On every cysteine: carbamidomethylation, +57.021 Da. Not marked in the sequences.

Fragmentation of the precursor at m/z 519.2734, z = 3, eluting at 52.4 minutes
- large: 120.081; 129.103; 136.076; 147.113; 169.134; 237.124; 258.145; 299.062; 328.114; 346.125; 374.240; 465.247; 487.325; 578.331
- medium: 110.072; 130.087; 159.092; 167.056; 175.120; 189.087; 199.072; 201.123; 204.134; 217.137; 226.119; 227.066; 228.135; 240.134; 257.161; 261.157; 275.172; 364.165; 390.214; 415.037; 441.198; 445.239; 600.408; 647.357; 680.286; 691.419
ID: GTVTYDGDFLIVQK (90%)
Modifications: none
Intensity explained: 41%
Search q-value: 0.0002
Peak labels:
- y1, 147.113
- y2, 275.172
- y3, 374.240
- y4, 487.325
- y5, 600.408
- b3, 258.145
- y1-H2O, 129.103
- y1-NH3, 130.087
- y2-H2O, 257.161
- b3-H2O, 240.134
- imm F, 120.081
- imm Y, 136.076

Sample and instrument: Proteins were proteolysed with trypsin. Fragmentation was done with HCD.